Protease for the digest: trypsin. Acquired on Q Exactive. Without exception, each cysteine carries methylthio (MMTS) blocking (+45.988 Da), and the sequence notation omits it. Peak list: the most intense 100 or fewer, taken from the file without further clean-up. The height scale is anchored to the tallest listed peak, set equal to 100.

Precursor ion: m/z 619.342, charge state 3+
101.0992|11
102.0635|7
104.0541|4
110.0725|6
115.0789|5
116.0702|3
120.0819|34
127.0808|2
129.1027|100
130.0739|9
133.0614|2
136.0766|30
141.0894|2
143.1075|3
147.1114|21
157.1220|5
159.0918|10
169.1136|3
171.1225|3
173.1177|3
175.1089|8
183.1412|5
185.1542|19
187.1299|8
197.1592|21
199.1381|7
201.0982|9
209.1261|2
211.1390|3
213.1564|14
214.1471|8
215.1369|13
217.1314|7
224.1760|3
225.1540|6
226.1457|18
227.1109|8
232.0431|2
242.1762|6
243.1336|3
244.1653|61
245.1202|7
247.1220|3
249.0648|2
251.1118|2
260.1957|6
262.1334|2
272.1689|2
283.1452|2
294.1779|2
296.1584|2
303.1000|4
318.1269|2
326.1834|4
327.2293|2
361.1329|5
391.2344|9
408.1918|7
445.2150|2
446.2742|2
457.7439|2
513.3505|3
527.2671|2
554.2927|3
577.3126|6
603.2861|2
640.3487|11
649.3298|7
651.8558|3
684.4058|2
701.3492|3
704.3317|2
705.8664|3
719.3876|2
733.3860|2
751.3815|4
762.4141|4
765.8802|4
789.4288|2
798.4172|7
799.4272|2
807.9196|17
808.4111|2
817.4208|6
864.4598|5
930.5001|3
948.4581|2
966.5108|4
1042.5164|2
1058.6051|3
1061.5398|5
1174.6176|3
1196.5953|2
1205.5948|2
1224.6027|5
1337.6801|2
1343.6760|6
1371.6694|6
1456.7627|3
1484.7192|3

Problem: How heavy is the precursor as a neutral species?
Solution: By the relation M = (m/z − 1.00728) × 3, M is 1855.004 Da.

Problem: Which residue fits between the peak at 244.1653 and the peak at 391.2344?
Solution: The spacing comes out at 147.0691. That corresponds to phenylalanine (F), residue mass 147.0684.

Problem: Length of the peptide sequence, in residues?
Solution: 15 residues in total.

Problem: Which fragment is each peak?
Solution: 120.0819 = imm(F), 129.1027 = y1-H2O, 136.0766 = imm(Y), 147.1114 = y1, 224.1760 = b2-H2O, 244.1653 = y2, 391.2344 = y3, 408.1918 = int. PFY, 554.2927 = y4, 651.8558 = b11++, 733.3860 = b12++, 751.3815 = y12++, 798.4172 = y6, 799.4272 = y6 iso1, 807.9196 = y13++, 864.4598 = y14++, 966.5108 = y8, 1058.6051 = b9, 1484.7192 = y12-NH3

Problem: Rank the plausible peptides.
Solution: {"KILTYRDPAPFYFPK": "99%"}

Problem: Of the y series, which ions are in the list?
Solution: y1, y2, y3, y4, y6, y8, y12, y13 and y14.

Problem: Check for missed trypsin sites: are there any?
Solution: 2, located after K1 and R6.